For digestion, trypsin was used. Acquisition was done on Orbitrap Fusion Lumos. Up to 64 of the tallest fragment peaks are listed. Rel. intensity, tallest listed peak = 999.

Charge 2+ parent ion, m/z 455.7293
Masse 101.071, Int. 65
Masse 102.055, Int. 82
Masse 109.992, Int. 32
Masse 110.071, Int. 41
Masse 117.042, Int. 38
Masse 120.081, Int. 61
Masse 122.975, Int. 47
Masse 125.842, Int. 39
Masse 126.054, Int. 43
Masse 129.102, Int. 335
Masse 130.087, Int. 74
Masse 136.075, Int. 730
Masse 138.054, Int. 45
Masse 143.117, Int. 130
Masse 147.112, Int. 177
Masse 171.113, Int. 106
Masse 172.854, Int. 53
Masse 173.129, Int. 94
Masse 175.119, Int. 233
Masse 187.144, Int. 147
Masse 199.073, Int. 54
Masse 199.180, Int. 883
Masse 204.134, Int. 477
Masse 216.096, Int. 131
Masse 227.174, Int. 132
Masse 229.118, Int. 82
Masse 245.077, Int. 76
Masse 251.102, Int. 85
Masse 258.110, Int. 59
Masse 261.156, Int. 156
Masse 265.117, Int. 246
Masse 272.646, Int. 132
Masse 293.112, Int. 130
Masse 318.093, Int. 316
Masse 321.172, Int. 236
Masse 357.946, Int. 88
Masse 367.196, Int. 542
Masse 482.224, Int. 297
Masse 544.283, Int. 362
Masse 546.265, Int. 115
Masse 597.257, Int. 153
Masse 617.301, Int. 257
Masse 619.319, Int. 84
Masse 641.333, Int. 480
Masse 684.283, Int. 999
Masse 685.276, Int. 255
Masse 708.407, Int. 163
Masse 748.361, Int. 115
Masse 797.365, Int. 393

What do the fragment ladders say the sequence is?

The precursor ion at m/z 455.7293 carries charge 2+, so its neutral mass is 909.444 Da.

The y series goes from the C-terminus, and its starting value is water plus a proton (19.018):
y1 147.112: +128.094 = K
y2 204.134: +57.022 = G
y3 367.196: +163.062 = Y
y4 482.224: +115.028 = D
y5 597.257: +115.033 = D
y6 684.283: +87.026 = S
y7 797.365: +113.082 = L/I
Delta (MH+ - last y): 113.09 = L/I

The match is LLSDDYGK (calculated mass 909.444 Da). Telling L from I takes more than these masses.

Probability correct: 99%
Matched peaks: y1 at 147.112, y2 at 204.134, y3 at 367.196, y4 at 482.224, y5 at 597.257, y6 at 684.283, y7 at 797.365, b2 at 227.174, y1-H2O at 129.102, y1-NH3 at 130.087, a2 at 199.180, internal SDD at 318.093, imm. Y at 136.075